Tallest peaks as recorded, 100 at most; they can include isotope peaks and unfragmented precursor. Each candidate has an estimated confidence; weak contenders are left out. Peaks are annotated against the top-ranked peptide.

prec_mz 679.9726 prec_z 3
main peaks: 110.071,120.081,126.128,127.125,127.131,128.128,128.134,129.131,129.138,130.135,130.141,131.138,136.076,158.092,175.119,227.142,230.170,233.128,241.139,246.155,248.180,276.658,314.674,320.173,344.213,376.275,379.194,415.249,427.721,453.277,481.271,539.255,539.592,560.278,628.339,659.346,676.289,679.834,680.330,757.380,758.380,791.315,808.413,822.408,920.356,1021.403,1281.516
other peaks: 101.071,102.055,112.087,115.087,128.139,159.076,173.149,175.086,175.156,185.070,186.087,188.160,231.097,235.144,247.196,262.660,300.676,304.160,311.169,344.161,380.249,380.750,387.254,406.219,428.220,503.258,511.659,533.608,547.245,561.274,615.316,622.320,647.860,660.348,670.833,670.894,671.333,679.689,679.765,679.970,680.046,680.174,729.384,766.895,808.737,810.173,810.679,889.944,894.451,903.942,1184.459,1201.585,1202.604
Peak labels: 102.055 -> imm E; 110.071 -> imm H; 112.087 -> imm R-NH3; 120.081 -> imm F; 126.128 -> reporter ion; 127.125 -> reporter ion; 127.131 -> reporter ion; 128.128 -> reporter ion; 128.134 -> reporter ion; 128.139 -> reporter ion; 129.131 -> reporter ion; 129.138 -> reporter ion; 130.135 -> reporter ion; 130.141 -> reporter ion; 131.138 -> reporter ion; 136.076 -> imm Y; 158.092 -> y1-NH3; 175.119 -> y1; 230.170 -> whole tag; 231.097 -> int. TE; 241.139 -> b2^2; 304.160 -> y2; 314.674 -> b3^2; 344.213 -> b1; 379.194 -> b4^2; 427.721 -> b5^2; 428.220 -> b5^2 M+1; 453.277 -> a2; 481.271 -> b2; 547.245 -> y4; 628.339 -> b3; 676.289 -> y5; 679.970 -> precursor^3; 729.384 -> a4; 757.380 -> b4; 758.380 -> b4 M+1; 791.315 -> y6; 920.356 -> y7; 1021.403 -> y8; 1184.459 -> y9; 1281.516 -> y10
Top candidate: [TMT6plex]-NHFEPYTEDENEER
Estimated probability: 0.99
Calculated monoisotopic mass: 2036.8915 Da; Precursor error: +2.2 ppm; Protein: Cytochrome c1, putative (PF3D7_1462700, Q8I6U9); Protein positions: 104-117; Protein's organism: Plasmodium falciparum; Residues whose order the peaks leave open: N11-E12

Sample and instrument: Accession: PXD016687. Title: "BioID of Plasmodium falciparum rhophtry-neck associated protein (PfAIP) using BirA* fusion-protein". Sample from Plasmodium falciparum. Sample details: material: schizont-infected erythrocytes; genotype: PfAIP-2xFKBP-GFP with mCherry-FRB-BirA* ligase; extract: streptavidin enrichment of biotinylated proteins; method: TMT labelling, nanoLC-MS/MS Q Exactive Plus, positive DDA; mixed samples: rapalog-treated and untreated. Protein cleavage by trypsin.